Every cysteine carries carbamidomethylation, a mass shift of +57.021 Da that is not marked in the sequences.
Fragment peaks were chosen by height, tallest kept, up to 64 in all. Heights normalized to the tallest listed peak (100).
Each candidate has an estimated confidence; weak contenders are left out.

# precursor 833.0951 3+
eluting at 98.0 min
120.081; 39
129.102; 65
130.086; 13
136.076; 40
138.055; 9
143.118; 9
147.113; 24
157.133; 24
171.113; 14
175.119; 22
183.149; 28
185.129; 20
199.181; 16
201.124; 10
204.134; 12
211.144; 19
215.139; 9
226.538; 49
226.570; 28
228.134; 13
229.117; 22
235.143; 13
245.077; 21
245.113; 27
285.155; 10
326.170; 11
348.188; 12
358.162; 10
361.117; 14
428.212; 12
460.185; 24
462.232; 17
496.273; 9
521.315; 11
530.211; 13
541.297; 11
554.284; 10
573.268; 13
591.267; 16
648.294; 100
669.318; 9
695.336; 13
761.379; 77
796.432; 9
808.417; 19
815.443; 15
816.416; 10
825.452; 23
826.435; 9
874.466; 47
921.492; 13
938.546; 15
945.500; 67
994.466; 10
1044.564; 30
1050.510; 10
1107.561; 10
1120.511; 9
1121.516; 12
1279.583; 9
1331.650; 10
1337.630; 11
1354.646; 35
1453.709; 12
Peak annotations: 147.113 y_1 +K, 204.134 y_2 +G, 348.188 y_4 +GS, 462.232 y_5 +N, 591.267 y_6 +E, 648.294 y_7 +G, 761.379 y_8 +I, 874.466 y_9 +I, 945.500 y_10 +A, 1044.564 y_11 +V, 185.129 b_2 +AL, 428.212 b_4 +EN, 541.297 b_5 +I, 825.452 b_8 +NGI, 1354.646 b_13, 1453.709 b_14 +V, 129.102 y_1-H2O, 130.086 y_1-NH3, 573.268 y_6-H2O, 695.336 b_7-NH3, 808.417 b_8-NH3, 1337.630 b_13-NH3, 157.133 a_2, 143.118 GI-CO internal, 171.113 GI internal, 201.124 ID-CO internal, 228.134 NI internal, 229.117 ID internal, 285.155 ING internal
Sequences that fit:
1) ALENINGIIDDGEVVAIIGENGSGK (prob. 99%)
Calculated monoisotopic mass: 2496.2708 Da
Precursor error: -2.9 ppm
Intensity explained: 57%
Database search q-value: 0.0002
Source protein: ABC-type multidrug transport system, ATPase component (Ferpe_1610, H9UDS6)
Location: 16-40
Neutral mass: 2496.263 Da
Order not shown by the fragments: A1-L2, E3-N4, N6-I8, I9-E13, G22-S23

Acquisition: The biological material was derived from Fervidobacterium pennivorans DSM 9078. Experimental condition: strain: DSM 9078; genome: CP003260. The digesting enzyme was trypsin. Measured on Orbitrap Exploris 480.